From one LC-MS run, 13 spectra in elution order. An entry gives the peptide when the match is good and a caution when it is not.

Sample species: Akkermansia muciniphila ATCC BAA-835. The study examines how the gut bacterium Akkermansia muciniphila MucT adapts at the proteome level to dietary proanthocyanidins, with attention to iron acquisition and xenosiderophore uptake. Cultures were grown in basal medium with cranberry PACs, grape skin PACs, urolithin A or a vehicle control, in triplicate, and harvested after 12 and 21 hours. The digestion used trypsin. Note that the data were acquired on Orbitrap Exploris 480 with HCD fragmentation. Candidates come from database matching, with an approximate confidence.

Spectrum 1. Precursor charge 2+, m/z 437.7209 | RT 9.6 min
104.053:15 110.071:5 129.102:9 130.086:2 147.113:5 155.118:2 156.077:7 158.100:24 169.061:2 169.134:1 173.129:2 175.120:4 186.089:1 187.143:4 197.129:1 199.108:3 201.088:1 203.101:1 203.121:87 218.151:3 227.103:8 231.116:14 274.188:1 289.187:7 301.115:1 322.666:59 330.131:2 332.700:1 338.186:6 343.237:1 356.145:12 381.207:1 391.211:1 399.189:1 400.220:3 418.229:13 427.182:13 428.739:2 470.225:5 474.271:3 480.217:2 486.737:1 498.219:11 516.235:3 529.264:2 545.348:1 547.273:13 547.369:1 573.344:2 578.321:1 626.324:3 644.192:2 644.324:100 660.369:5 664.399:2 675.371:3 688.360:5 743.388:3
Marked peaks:
147.113 y(1)
218.151 y(2)
289.187 y(3)
418.229 y(4)
547.273 y(5)
644.324 y(6)
322.666 y(6) 2+
743.388 y(7)
231.116 b(2)
129.102 y(1)-H2O
130.086 y(1)-NH3
400.220 y(4)-H2O
529.264 y(5)-H2O
203.121 a(2)
169.134 int VP-CO
197.129 int VP
199.108 int PE-CO
201.088 int EA
227.103 int PE
330.131 int EEA
356.145 int PEE
427.182 int PEEA
498.219 int PEEAA
104.053 immonium M
Proposed peptide: MVPEEAAK, high
Modified residues: none
Calculated mass: 873.4266 Da
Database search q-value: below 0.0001
Order taken from the database: none

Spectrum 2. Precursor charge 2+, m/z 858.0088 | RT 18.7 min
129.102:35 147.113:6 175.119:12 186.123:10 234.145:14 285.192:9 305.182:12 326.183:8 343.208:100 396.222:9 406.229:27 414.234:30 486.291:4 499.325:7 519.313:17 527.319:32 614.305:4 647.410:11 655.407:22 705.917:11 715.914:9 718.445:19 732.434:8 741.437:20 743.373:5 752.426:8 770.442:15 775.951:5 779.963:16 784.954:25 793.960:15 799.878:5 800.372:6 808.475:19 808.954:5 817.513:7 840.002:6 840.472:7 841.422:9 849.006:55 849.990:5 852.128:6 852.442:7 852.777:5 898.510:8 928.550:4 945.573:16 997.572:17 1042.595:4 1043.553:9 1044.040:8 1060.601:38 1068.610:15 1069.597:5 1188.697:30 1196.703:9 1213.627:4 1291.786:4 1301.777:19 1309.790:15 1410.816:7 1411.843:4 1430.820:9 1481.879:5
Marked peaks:
147.113 y(1)
234.145 y(2)
305.182 y(3)
406.229 y(4)
519.313 y(5)
647.410 y(6)
718.445 y(7)
817.513 y(8)
945.573 y(9)
1060.601 y(10)
1188.697 y(11)
1301.777 y(12)
1430.820 y(13)
715.914 y(13) 2+
779.963 y(14) 2+
808.475 y(15) 2+
285.192 b(3)
414.234 b(4)
527.319 b(5)
655.407 b(6)
770.442 b(7)
997.572 b(9)
1068.610 b(10)
1196.703 b(11)
1309.790 b(12)
705.917 b(13) 2+
1481.879 b(14)
741.437 b(14) 2+
784.954 b(15) 2+
928.550 y(9)-NH3
1042.595 y(10)-H2O
396.222 b(4)-H2O
752.426 b(7)-H2O
1291.786 b(12)-H2O
732.434 b(14)-H2O 2+
775.951 b(15)-H2O 2+
129.102 a(2)
499.325 a(5)
849.006 precursor-H2O 2+
186.123 int GK
Proposed peptide: VGKELKDQVAKLTASK, high
Modified residues: none
Calculated mass: 1713.9989 Da
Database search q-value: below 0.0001
Order taken from the database: none

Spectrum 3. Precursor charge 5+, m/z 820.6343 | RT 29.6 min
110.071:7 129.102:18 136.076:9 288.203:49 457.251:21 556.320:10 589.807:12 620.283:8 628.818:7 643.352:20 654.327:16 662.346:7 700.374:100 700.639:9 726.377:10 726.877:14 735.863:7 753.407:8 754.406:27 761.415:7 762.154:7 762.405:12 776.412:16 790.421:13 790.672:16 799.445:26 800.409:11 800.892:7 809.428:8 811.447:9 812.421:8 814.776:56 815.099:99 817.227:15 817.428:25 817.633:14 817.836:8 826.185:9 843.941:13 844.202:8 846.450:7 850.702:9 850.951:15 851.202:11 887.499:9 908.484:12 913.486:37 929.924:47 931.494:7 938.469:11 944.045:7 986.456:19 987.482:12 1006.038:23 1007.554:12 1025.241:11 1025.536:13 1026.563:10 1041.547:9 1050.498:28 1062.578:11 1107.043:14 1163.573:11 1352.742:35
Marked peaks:
457.251 y(4)
556.320 y(5)
643.352 y(6)
700.374 y(7)
799.445 y(8)
913.486 y(9)
1026.563 y(10)
887.499 y(16) 2+
944.045 y(17) 2+
931.494 y(25) 3+
1041.547 b(9)
589.807 b(10) 2+
654.327 b(11) 2+
735.863 b(12) 2+
929.924 b(16) 2+
620.283 b(16) 3+
986.456 b(17) 2+
1050.498 b(18) 2+
1107.043 b(19) 2+
1163.573 b(20) 2+
817.227 precursor-NH3 5+
1025.536 precursor 4+
110.071 immonium H
136.076 immonium Y
817.428 precursor-NH3 5+ isotope
817.633 precursor-NH3 5+ 2nd isotope
817.836 precursor-NH3 5+ 3rd isotope
Proposed peptide: TFIRHEGSIHEYESGDIQLLKTNKYLINVGSVGQPR, fairly high
Modified residues: none
Calculated mass: 4098.1287 Da
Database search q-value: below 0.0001
Order taken from the database: T1-I9, E13-D16, K21-L26, G33-R36

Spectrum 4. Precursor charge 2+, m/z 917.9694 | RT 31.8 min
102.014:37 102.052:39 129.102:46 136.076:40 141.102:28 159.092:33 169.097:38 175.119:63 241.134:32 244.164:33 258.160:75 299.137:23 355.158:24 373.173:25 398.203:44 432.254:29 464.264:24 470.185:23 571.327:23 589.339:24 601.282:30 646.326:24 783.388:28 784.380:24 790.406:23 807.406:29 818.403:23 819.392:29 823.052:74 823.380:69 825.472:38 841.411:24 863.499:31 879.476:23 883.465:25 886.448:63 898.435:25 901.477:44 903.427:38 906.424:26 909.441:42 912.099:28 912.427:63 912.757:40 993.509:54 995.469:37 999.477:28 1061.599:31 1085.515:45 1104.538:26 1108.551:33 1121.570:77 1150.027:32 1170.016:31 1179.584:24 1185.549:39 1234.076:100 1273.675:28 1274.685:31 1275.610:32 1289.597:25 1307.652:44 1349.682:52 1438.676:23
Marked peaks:
175.119 y(1)
464.264 y(4)
879.476 y(8)
993.509 y(9)
1121.570 y(10)
1349.682 y(12)
373.173 b(4)
601.282 b(6)
1104.538 y(10)-NH3
355.158 b(4)-H2O
Proposed peptide: LGDSIDIQNNSTLAFAR, high
Modified residues: none
Calculated mass: 1833.9221 Da
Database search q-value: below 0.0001
Order taken from the database: L1-S4, N10-L13, A14-A16
Probably co-isolated: SNPPPPSIPGGTPPPPSIPTPPAAPSVPK/3 at m/z 917.83, with y(2) 244.164, b(3) 299.137, b(8) 790.406, y(9) 863.499, y(11) 1061.599

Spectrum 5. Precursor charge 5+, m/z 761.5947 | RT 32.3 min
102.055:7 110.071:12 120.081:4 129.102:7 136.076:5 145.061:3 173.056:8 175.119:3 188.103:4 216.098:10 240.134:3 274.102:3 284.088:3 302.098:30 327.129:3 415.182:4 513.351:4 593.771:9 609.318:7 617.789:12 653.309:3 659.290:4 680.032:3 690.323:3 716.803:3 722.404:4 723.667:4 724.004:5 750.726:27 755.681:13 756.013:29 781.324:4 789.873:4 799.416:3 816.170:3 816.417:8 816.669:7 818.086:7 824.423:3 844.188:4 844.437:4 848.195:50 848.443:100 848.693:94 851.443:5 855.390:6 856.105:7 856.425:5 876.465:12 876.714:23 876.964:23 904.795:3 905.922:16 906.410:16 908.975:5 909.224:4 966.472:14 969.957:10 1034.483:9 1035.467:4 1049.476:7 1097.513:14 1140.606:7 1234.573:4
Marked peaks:
513.351 y(4)
848.443 y(14) 2+
680.032 y(17) 3+
750.726 y(19) 3+
818.086 y(21) 3+
904.795 y(23) 3+
173.056 b(2)
302.098 b(3)
415.182 b(4)
129.102 y(1)-H2O
284.088 b(3)-H2O
145.061 a(2)
274.102 a(3)
102.055 immonium E
120.081 immonium F
136.076 immonium Y
Proposed peptide: DGELPVRPEVFLSDPDSVRTDRDNGVYVYPLRK, fairly high
Modified residues: none
Calculated mass: 3802.9279 Da
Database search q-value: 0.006
Order taken from the database: D1-G2, P5-V10, F11-L12, S13-D14, P15-D16, S17-R19, T20-Y29, P30-K33
Probably co-isolated: NTEKTMMAAAHMDEIGFMVR/3 at m/z 761.69, with y(1) 175.119, b(2) 216.098, y(5) 609.318, y(6) 722.404, y(7) 851.443, y(8) 966.472, b(10) 1049.476, y(9) 1097.513, y(10) 1234.573

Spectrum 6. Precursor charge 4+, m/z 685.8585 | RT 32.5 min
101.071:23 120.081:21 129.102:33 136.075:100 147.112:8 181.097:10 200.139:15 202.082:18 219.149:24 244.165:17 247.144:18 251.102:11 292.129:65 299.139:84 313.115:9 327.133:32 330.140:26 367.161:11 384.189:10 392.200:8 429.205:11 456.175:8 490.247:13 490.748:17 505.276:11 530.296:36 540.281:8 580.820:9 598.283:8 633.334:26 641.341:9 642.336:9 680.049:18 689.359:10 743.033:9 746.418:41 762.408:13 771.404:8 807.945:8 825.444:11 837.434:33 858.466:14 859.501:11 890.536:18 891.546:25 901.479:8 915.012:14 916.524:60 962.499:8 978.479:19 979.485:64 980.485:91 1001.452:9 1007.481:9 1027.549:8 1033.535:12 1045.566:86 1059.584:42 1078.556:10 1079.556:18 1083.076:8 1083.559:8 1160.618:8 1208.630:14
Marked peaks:
147.112 y(1)
1059.584 y(9)
530.296 y(9) 2+
580.820 y(10) 2+
837.434 y(15) 2+
901.479 y(16) 2+
1033.535 y(18) 2+
689.359 y(18) 3+
1083.076 y(19) 2+
771.404 y(20) 3+
202.082 b(2)
330.140 b(3)
429.205 b(4)
129.102 y(1)-H2O
313.115 b(3)-NH3
101.071 immonium Q
120.081 immonium F
136.075 immonium Y
Proposed peptide: SNQVFVYTKPGMDITPTVMKELNK, fairly high
Modified residues: none
Calculated mass: 2739.3976 Da
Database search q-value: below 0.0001
Order taken from the database: S1-N2, Y7-T8, P10-I14, P16-N23
Probably co-isolated: YYEGLIQNFPK/2 at m/z 686.35, with y(2) 244.165, b(2) 327.133, b(3) 456.175, y(4) 505.276, y(5) 633.334, y(6) 746.418, y(7) 859.501, y(8) 916.524, y(9) 1045.566, y(10) 1208.630

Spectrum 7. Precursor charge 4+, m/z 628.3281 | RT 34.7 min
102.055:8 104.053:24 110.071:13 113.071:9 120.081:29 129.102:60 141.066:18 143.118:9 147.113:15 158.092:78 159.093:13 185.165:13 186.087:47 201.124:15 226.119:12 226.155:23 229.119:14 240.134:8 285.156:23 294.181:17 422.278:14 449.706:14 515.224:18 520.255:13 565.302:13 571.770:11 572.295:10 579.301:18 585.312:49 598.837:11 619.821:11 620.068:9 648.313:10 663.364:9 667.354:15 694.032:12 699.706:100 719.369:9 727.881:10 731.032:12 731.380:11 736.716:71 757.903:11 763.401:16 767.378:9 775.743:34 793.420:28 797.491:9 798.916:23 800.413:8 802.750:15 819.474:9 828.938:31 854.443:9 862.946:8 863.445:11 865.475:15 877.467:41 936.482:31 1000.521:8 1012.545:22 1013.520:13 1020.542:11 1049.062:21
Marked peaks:
147.113 y(1)
294.181 y(2)
422.278 y(3)
865.475 y(7)
1012.545 y(8)
598.837 y(10) 2+
663.364 y(11) 2+
727.881 y(12) 2+
763.401 y(13) 2+
798.916 y(14) 2+
862.946 y(15) 2+
936.482 y(16) 2+
1000.521 y(17) 2+
667.354 y(17) 3+
1049.062 y(18) 2+
699.706 y(18) 3+
775.743 y(20) 3+
186.087 b(2)
285.156 b(3)
129.102 y(1)-H2O
719.369 y(6)-H2O
158.092 a(2)
201.124 int VE-CO
226.155 int PK
229.119 int VE
102.055 immonium E
120.081 immonium F
863.445 y(15) 2+ isotope
Proposed peptide: NAVEPKFQAAEEALFKAEDKFK, high
Modified residues: none
Calculated mass: 2509.2853 Da
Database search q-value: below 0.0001
Order taken from the database: N1-A2, A13-L14, K16-D19

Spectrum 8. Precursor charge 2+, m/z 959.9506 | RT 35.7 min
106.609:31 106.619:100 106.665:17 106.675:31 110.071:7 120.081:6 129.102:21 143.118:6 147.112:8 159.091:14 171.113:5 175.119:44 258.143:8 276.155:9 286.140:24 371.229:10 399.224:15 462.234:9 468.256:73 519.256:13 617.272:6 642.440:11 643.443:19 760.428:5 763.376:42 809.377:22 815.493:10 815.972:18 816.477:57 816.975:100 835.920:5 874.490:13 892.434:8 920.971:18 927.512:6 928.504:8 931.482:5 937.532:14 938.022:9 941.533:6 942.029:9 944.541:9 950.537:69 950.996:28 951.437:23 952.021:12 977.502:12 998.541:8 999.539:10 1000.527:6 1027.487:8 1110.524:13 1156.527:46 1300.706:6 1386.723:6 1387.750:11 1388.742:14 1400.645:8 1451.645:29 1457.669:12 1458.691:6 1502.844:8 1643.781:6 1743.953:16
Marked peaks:
147.112 y(1)
276.155 y(2)
462.234 y(3)
519.256 y(4)
763.376 y(6)
1110.524 y(9)
1451.645 y(12)
468.256 b(4)
809.377 b(7)
1027.487 b(9)
1156.527 b(10)
1400.645 b(12)
1457.669 b(13)
129.102 y(1)-H2O
258.143 y(2)-H2O
951.437 precursor-NH3 2+
617.272 int PFGWE
120.081 immonium F
159.091 immonium W
Proposed peptide: RPVDPEDAFEPFGWEK, high
Modified residues: none
Calculated mass: 1917.8897 Da
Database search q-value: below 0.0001
Order taken from the database: R1-D4, P5-D7, A8-F9, P11-F12

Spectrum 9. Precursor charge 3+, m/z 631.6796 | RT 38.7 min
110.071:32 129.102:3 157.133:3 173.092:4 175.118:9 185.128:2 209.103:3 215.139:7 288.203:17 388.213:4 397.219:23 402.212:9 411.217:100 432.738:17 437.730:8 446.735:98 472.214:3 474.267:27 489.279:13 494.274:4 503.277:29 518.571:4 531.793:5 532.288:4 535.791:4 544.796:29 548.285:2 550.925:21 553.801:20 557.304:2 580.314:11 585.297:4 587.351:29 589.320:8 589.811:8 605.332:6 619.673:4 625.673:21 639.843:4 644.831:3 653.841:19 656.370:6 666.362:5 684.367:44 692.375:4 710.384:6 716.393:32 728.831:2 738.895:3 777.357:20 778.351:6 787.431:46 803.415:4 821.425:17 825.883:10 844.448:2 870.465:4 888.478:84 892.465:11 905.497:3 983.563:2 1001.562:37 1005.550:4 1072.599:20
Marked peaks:
175.118 y(1)
288.203 y(2)
474.267 y(4)
587.351 y(5)
716.393 y(6)
787.431 y(7)
888.478 y(8)
1001.562 y(9)
1072.599 y(10)
605.332 y(11) 2+
472.214 b(4)
585.297 b(5)
684.367 b(6)
821.425 b(7)
411.217 b(7) 2+
892.465 b(8)
446.735 b(8) 2+
1005.550 b(9)
503.277 b(9) 2+
553.801 b(10) 2+
589.320 b(11) 2+
653.841 b(12) 2+
710.384 b(13) 2+
738.895 b(14) 2+
803.415 b(15) 2+
870.465 y(8)-H2O
666.362 b(6)-H2O
402.212 b(7)-H2O 2+
437.730 b(8)-H2O 2+
494.274 b(9)-H2O 2+
544.796 b(10)-H2O 2+
580.314 b(11)-H2O 2+
644.831 b(12)-H2O 2+
173.092 a(2)
557.304 a(5)
656.370 a(6)
625.673 precursor-H2O 3+
157.133 int AL-CO
185.128 int AL
209.103 int HA
215.139 int LT
110.071 immonium H
Proposed peptide: EADRIVHALTAELGELR, high
Modified residues: none
Calculated mass: 1892.0116 Da
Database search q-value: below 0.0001
Order taken from the database: E1-R4

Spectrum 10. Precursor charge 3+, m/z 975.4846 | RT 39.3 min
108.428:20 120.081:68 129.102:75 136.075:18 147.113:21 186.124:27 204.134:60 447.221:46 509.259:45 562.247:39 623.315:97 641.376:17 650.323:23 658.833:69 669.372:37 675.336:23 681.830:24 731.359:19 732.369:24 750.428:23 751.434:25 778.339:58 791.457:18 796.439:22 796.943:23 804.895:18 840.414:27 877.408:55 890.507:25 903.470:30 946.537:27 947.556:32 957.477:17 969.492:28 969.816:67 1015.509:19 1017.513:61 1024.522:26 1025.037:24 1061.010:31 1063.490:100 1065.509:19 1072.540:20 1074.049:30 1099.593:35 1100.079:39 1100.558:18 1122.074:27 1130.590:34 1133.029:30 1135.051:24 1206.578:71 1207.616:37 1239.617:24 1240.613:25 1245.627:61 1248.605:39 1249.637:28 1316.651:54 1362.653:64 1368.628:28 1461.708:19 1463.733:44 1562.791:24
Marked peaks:
147.113 y(1)
204.134 y(2)
447.221 y(4)
562.247 y(5)
675.336 y(6)
778.339 y(7)
877.408 y(8)
1063.490 y(9)
1248.605 y(11)
1362.653 y(12)
681.830 y(12) 2+
1461.708 y(13)
731.359 y(13) 2+
804.895 y(14) 2+
840.414 y(15) 2+
669.372 b(6)
903.470 b(8)
1017.513 b(9)
509.259 b(9) 2+
1130.590 b(10)
1245.627 b(11)
623.315 b(11) 2+
1316.651 b(12)
658.833 b(12) 2+
1463.733 b(13)
732.369 b(13) 2+
1562.791 b(14)
1024.522 b(18) 2+
1074.049 b(19) 2+
1239.617 b(22) 2+
129.102 y(1)-H2O
186.124 y(2)-H2O
650.323 b(12)-NH3 2+
1015.509 b(18)-H2O 2+
641.376 a(6)
969.816 precursor-NH3 3+
120.081 immonium F
Proposed peptide: LGQRVDSFNIDAFVNGKWVCIDNEGK, high
Modified residues: none
Calculated mass: 2923.4287 Da
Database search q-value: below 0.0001
Order taken from the database: L1-D6, S7-F8, G16-K17, N23-E24

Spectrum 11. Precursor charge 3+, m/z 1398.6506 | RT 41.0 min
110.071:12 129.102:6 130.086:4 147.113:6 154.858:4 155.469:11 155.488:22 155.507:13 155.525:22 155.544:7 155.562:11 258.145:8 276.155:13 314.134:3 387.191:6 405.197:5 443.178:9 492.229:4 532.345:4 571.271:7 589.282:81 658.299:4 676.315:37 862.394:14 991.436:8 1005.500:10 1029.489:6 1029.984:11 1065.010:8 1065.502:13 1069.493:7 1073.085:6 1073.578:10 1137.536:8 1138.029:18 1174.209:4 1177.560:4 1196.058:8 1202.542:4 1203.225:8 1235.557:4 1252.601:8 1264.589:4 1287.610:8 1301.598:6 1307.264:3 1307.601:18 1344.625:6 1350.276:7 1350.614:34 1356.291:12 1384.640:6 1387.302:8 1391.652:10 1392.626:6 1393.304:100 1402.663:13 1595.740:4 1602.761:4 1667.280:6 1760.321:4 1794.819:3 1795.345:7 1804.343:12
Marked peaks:
147.113 y(1)
276.155 y(2)
405.197 y(3)
492.229 y(4)
589.282 y(5)
676.315 y(6)
862.394 y(7)
991.436 y(8)
1005.500 b(9)
1391.652 b(13)
1029.489 b(19) 2+
1065.010 b(20) 2+
1287.610 b(24) 2+
129.102 y(1)-H2O
130.086 y(1)-NH3
258.145 y(2)-H2O
387.191 y(3)-H2O
571.271 y(5)-H2O
658.299 y(6)-H2O
1794.819 b(32)-NH3 2+
314.134 int PSE
443.178 int PSEE
110.071 immonium H
1029.984 b(19) 2+ isotope
Proposed peptide: ETASFEALRPSSDMVGLEHAFNLATRENEEWSPSEEK, fairly high
Modified residues: none
Calculated mass: 4192.9284 Da
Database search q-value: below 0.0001
Order taken from the database: E1-R9, P10-D13, M14-H19, F21-A24, T25-E29

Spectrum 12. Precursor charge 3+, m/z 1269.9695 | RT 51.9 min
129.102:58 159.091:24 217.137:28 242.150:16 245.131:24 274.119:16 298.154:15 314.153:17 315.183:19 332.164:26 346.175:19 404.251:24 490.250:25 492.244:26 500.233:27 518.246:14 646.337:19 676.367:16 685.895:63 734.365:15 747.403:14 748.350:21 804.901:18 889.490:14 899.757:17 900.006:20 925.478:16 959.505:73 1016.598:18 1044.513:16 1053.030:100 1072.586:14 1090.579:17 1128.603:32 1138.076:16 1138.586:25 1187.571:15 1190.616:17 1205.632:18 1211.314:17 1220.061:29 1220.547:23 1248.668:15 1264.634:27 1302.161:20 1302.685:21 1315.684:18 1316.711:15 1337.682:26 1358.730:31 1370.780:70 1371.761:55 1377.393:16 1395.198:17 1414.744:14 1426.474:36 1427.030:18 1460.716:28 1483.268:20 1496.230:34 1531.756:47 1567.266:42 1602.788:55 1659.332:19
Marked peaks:
1016.598 y(8)
1370.780 y(12)
685.895 y(12) 2+
492.244 b(4)
676.367 b(6)
747.403 b(7)
889.490 b(9)
1460.716 b(26) 2+
346.175 b(3)-H2O
Proposed peptide: YSLQLAAAAMDFFKDDKEMFDPASVKMQEIIVR, low

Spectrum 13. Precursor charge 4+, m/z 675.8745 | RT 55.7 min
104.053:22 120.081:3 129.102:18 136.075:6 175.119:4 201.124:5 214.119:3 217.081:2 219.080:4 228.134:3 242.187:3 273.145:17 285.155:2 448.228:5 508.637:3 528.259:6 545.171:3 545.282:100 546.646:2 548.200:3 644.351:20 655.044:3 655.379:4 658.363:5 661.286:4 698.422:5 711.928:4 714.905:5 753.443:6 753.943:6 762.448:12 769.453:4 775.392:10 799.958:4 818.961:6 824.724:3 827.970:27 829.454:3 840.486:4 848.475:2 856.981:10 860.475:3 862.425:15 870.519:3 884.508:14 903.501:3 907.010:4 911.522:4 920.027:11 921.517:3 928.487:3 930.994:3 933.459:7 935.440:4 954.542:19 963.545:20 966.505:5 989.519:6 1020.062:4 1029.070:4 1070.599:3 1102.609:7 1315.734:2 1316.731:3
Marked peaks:
175.119 y(1)
448.228 y(3)
545.282 y(4)
273.145 y(4) 2+
644.351 y(5)
775.392 y(6)
862.425 y(7)
933.459 y(8)
930.994 y(16) 2+
966.505 y(17) 2+
242.187 b(2)
698.422 b(7)
769.453 b(8)
840.486 b(9)
911.522 b(10)
655.379 b(13) 2+
711.928 b(14) 2+
762.448 b(15) 2+
508.637 b(15) 3+
827.970 b(16) 2+
884.508 b(17) 2+
920.027 b(18) 2+
963.545 b(19) 2+
1029.070 b(20) 2+
528.259 y(4)-NH3
753.443 b(15)-H2O 2+
753.943 b(15)-NH3 2+
818.961 b(16)-H2O 2+
954.542 b(19)-H2O 2+
1020.062 b(20)-H2O 2+
214.119 int AAA
219.080 int SM
228.134 int NL
104.053 immonium M
Proposed peptide: IKASANLAAALERLTMLASMVPSWR, high
Modified residues: none
Calculated mass: 2699.4615 Da
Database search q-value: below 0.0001
Order taken from the database: I1-K2, A3-L7, L11-R13, S23-W24